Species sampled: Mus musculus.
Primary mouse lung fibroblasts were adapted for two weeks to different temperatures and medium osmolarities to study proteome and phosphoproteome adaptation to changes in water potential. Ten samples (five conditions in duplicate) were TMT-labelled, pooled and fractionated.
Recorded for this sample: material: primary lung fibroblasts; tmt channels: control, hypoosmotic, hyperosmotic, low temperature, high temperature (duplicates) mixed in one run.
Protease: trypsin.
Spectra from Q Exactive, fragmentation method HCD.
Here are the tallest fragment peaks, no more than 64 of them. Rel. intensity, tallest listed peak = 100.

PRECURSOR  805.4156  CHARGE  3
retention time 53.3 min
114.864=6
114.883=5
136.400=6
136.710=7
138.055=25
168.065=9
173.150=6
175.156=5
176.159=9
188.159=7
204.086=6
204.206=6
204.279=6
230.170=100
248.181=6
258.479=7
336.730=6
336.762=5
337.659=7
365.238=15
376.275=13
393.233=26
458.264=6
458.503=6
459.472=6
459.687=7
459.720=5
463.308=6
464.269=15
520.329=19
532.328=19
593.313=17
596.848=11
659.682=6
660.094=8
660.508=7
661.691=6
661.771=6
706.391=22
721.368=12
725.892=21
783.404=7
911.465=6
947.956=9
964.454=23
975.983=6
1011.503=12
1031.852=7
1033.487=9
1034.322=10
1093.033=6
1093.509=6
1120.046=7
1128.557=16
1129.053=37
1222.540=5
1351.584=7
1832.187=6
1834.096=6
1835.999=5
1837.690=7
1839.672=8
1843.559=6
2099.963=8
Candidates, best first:
- (+229.16)-YAEQQDEEEK(+229.16)GEGSK(+229.16) (firm)
Modified residues: a TMT 6/10/11-plex tag on the N-terminus, a TMT 6/10/11-plex tag on K10 and a TMT 6/10/11-plex tag on K15; Precursor error: +1.3 ppm; Intensity explained: 52%; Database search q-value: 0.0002; Observed mass: 2413.225 Da; Stretches of unproven order: G11-E12
Fragment ions: 230.170 (intact tag), 365.238 (a1), 376.275 (y1), 393.233 (b1), 463.308 (y2), 464.269 (b2), 520.329 (y3), 532.328 (y6^2), 593.313 (b3), 596.848 (y7^2), 706.391 (y5), 721.368 (b4), 725.892 (y9^2), 783.404 (y10^2), 911.465 (y12^2), 947.956 (b12^2), 964.454 (b6), 975.983 (y13^2), 1011.503 (y14^2), 1222.540 (b8), 1351.584 (b9)